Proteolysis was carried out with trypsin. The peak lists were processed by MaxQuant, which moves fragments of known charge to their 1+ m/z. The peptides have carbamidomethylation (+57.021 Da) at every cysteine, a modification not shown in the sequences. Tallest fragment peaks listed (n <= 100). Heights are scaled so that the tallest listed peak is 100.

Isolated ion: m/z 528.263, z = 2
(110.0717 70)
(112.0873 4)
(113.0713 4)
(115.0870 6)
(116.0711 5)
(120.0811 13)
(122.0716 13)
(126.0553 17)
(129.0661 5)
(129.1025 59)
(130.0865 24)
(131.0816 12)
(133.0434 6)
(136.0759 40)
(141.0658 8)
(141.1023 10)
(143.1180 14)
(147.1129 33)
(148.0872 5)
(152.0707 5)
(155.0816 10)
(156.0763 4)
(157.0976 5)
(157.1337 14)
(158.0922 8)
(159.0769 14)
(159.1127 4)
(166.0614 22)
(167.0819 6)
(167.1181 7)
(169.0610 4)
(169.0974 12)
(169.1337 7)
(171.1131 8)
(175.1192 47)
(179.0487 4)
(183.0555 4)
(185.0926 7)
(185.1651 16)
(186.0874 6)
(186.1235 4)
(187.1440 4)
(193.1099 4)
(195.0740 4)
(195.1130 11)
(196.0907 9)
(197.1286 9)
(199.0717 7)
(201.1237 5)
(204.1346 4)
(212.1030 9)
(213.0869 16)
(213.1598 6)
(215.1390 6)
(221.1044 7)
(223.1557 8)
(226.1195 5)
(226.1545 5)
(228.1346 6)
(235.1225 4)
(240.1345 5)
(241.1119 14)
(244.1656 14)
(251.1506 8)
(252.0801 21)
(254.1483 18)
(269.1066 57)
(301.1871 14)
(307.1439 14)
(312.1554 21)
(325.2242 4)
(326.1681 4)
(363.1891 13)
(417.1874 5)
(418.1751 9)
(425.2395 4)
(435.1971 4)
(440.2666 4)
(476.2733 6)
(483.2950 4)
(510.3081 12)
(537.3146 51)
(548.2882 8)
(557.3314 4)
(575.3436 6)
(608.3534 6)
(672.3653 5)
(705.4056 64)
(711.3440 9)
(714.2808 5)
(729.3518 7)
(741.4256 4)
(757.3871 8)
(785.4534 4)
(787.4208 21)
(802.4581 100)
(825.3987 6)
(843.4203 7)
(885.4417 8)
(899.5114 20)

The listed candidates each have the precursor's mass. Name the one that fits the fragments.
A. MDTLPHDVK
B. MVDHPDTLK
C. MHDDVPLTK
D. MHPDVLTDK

Final answer: D, MHPDVLTDK. Looking at matched b and y ions, we get 1 for A, 3 for B, 3 for C and 6 for D.

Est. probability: 0.95
Labelled peaks:
* 147.1129 = y(1)
* 363.1891 = y(3)
* 476.2733 = y(4)
* 575.3436 = y(5)
* 787.4208 = y(7)
* 269.1066 = b(2)
* 129.1025 = y(1)-H2O
* 130.0865 = y(1)-NH3
* 557.3314 = y(5)-H2O
* 672.3653 = y(6)-H2O
* 241.1119 = a(2)
* 110.0717 = H immonium